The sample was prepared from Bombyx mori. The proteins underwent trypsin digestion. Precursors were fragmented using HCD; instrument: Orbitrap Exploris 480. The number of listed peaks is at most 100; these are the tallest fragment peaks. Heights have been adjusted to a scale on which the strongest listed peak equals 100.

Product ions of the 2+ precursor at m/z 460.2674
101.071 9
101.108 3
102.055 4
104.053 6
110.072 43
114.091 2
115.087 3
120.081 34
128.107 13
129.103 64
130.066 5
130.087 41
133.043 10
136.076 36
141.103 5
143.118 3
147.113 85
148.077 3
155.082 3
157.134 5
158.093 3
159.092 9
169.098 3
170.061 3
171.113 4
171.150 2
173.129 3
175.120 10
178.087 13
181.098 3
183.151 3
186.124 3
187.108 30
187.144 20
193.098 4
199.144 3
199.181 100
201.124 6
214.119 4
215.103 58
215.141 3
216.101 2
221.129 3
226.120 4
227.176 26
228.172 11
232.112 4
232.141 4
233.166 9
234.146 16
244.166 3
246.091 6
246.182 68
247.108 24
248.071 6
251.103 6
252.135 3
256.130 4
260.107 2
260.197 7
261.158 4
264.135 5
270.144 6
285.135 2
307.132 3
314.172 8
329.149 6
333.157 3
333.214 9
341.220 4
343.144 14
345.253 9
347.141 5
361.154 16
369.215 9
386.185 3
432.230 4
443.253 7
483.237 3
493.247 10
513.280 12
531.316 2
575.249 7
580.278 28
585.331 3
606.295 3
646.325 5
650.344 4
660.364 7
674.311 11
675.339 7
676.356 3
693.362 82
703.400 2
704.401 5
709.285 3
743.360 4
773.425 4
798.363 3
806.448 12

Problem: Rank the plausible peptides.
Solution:
* LILSC[Carbamidomethyl]VSK (0.99)

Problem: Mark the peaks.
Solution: 147.11 y1, 234.15 y2, 333.21 y3, 493.25 y4, 580.28 y5, 693.36 y6, 806.45 y7, 227.18 b2, 773.43 b7, 129.10 y1-H2O, 130.09 y1-NH3, 199.18 a2, 343.14 internal-LSC[Carbamidomethyl]-H2O, 347.14 internal-SC[Carbamidomethyl]V, 361.15 internal-LSC[Carbamidomethyl], 101.11 K immonium, 133.04 C(cam) immonium

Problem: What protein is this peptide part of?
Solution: Dolichol-phosphate mannosyltransferase subunit 1 (733008, Q1HPN8), residues 184 to 191.